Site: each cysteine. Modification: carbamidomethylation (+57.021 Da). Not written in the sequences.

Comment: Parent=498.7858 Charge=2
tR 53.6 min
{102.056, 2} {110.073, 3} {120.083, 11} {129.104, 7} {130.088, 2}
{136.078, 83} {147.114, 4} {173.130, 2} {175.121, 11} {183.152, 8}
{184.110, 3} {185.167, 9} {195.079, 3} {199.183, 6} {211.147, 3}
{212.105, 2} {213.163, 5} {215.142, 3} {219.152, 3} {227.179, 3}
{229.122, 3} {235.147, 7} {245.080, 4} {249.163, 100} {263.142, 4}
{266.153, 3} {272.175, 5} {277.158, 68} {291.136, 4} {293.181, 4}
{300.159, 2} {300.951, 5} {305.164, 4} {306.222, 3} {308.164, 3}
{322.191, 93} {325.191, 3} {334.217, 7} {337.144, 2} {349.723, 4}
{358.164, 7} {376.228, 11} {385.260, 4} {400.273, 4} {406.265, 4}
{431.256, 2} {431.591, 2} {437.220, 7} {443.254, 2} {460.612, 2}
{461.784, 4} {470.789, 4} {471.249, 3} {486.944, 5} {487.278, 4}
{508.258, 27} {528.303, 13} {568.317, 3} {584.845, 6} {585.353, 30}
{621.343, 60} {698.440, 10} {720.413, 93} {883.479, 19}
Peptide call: LYVLADFR - almost certain
Elemental formula: C48H73N11O12
Share of listed intensity explained: 74%
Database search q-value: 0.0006
Observed mass: 995.557 Da
Matched peaks: imm. F 120.083; imm. Y 136.078; y1 175.121; int VL-CO 185.167; int VL 213.163; int YV-CO 235.147; a2 249.163; int YV 263.142; b2 277.158; int LAD 300.159; y2-NH3 305.164; y2 322.191; b3 376.228; y3 437.220; y4 508.258; y5 621.343; y6 720.413; y7 883.479
Another precursor seems to contribute: NPILDELIGQKPR (3+), giving b2 212.105; y2 272.175; b3 325.191; y3 400.273; y5 585.353; y6 698.440

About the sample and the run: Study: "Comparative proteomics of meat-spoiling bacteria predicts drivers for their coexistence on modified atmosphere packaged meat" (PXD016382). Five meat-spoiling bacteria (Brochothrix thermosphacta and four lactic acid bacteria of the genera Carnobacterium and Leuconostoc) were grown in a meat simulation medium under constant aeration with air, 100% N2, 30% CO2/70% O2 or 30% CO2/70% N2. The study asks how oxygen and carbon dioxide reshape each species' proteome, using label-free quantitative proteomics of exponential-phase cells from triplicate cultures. Recorded for this sample: material: bacterial cells; medium: meat simulation medium; time: exponential growth phase. Digested with trypsin. Spectra were acquired by HCD fragmentation; the instrument was Q Exactive HF-X.